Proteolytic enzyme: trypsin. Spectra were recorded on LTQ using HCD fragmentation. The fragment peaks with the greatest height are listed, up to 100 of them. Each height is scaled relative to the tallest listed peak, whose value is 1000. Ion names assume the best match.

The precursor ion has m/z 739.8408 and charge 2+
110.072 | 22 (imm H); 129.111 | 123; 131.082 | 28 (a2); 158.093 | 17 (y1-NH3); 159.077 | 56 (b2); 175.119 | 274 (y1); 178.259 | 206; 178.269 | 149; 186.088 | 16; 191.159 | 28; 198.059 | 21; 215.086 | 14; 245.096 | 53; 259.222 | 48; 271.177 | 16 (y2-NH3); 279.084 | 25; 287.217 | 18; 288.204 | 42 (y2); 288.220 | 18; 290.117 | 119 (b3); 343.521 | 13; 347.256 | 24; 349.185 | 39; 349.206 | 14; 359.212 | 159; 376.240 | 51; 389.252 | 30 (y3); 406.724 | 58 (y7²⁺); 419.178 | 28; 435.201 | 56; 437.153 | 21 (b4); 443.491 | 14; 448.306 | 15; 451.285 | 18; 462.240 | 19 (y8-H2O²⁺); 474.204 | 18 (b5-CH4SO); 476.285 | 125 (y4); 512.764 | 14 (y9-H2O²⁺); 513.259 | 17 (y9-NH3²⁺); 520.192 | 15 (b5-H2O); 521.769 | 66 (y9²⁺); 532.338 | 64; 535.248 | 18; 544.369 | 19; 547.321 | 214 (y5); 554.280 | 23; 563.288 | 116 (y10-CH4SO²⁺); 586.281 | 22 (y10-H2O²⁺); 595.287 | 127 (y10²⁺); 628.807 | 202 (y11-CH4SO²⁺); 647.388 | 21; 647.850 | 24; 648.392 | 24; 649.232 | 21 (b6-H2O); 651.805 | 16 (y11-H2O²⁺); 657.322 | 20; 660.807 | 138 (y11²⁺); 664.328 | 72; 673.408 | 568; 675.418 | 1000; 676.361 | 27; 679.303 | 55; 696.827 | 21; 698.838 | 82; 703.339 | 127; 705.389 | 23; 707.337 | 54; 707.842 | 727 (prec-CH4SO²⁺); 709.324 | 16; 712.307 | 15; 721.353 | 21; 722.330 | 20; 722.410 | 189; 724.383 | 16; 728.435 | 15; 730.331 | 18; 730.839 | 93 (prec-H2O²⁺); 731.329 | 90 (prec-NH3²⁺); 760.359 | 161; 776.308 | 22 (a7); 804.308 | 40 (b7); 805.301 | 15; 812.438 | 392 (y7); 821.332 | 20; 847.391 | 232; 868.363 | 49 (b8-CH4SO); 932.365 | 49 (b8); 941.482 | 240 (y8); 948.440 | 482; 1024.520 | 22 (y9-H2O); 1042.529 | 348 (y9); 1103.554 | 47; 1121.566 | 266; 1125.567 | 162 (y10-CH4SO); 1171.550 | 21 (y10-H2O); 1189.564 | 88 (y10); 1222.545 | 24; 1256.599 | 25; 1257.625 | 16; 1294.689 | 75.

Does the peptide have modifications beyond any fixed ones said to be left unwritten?
Yes, list oxidation on M4.

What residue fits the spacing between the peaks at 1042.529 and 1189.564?
The step is 147.035; methionine (M) with oxidation has residue mass 147.035 and matches it.

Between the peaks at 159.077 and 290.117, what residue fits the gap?
The separation is 131.040, consistent with methionine (M) at residue mass 131.040.

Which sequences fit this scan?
{"SAMM[+15.9949]TEHQASTIR": "99%"}

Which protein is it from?
Conjugal transfer protein B (trbB, Q2K2R0), residues 126 to 138.

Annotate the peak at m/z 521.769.
The m/z 521.769 peak is y9²⁺, meaning the last 9 residues (TEHQASTIR), charge 2+.